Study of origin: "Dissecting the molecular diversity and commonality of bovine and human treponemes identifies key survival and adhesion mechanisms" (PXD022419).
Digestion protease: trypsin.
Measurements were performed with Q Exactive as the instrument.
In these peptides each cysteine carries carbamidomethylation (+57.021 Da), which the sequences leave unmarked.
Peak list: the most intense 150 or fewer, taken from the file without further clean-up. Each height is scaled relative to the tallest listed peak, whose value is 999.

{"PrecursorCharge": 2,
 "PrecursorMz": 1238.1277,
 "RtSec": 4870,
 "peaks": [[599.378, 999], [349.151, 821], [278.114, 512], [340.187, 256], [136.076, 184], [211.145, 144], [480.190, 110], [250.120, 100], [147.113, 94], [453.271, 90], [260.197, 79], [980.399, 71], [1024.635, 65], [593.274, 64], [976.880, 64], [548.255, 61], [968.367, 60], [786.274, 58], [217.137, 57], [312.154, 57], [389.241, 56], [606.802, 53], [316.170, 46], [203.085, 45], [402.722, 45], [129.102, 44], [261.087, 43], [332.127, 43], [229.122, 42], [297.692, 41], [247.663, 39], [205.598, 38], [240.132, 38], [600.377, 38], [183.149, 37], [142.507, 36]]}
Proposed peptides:
1. NYAMLLDTASLEYEYVPLELK	0.90
PTMs: none
Elemental formula: C114H175N23O36S
Share of listed intensity explained: 82%
Bonds covered: 8 of 20
From protein: Galactokinase (galK, A0A0B7GUW5)
Protein positions: 201-221
Stretches of unproven order: N1-Y2, L6-V16, P17-L18
Interpreted peaks:
147.113  y1
260.197  y2
389.241  y3
599.378  y5
278.114  b2
349.151  b3
480.190  b4
593.274  b5
129.102  y1-H2O
261.087  b2-NH3
332.127  b3-NH3
250.120  a2
183.149  PL-CO internal
203.085  AM internal
211.145  PL internal
316.170  AML internal
340.187  PLE internal
453.271  PLEL internal
136.076  imm Y
600.377  y5 isotope